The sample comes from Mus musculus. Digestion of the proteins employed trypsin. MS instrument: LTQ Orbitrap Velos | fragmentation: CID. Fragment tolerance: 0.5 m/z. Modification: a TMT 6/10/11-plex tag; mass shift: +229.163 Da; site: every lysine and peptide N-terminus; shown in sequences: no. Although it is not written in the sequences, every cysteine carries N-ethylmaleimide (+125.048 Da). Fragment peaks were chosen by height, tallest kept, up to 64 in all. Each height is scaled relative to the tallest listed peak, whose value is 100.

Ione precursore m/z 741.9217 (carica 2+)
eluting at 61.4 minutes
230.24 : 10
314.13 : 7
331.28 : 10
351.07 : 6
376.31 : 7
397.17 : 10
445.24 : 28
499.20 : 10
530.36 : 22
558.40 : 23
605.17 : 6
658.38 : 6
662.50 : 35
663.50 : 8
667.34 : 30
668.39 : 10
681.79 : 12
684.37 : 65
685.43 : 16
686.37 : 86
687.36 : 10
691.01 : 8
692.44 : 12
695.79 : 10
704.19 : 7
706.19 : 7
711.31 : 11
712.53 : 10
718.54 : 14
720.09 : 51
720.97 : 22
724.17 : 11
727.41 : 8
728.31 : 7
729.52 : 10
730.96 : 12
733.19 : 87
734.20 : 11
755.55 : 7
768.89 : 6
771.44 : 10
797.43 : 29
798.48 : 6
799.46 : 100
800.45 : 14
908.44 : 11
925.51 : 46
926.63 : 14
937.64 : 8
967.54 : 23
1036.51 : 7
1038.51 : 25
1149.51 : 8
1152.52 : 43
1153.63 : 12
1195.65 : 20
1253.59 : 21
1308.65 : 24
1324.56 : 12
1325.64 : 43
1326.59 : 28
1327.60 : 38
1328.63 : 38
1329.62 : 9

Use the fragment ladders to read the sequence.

Neutral mass 1481.829 Da (precursor m/z 741.9217, 2+).

y series, C-terminal residue first, counted from water plus a proton (19.018):
y? 684.37: +665.35 = an unassigned stretch
y? 797.43: +113.06 = L/I
y? 925.51: +128.08 = Q
y? 1038.51: +113.00 = L/I
y? 1152.52: +114.01 = N
Step from the last y ion to MH+: 330.32 = T with the terminal +229.16

b ions in order from the N-terminus, measured from a proton (1.007):
b1 331.28: +330.27 = T with the terminal +229.16
b2 445.24: +113.96 = N
b3 558.40: +113.16 = L/I
b4 686.37: +127.97 = Q
b5 799.46: +113.09 = L/I
b7 967.54: +168.08 = a mass that would fit A + P
b8 1195.65: +228.11 = C(+125.05)
b9 1308.65: +113.00 = L/I
MH+ minus water minus the last b ion: 156.18 = R

Sequence with mass gaps: TNLQL<168.08>CLR. Read L as L or I.

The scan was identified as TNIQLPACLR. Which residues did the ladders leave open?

The gap of 168.08 is PA, calculated 168.090.
Peptide mass: 1481.823 Da (calculated).

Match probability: 99%
Explained peaks: b(1) (331.28), b(2) (445.24), y(3)-NH3 (499.20), a(3) (530.36), b(3) (558.40), a(4) (658.38), y(5)-NH3 (667.34), y(5) (684.37), y(5) 13C (685.43), b(4) (686.37), b(4) 13C (687.36), precursor-H2O(2+) (733.19), a(5) (771.44), y(6) (797.43), y(6) 13C (798.48), b(5) (799.46), b(5) 13C (800.45), y(7)-NH3 (908.44), y(7) (925.51), y(7) 13C (926.63), b(7) (967.54), y(8) (1038.51), y(9) (1152.52), y(9) 13C (1153.63), b(8) (1195.65), b(9) (1308.65)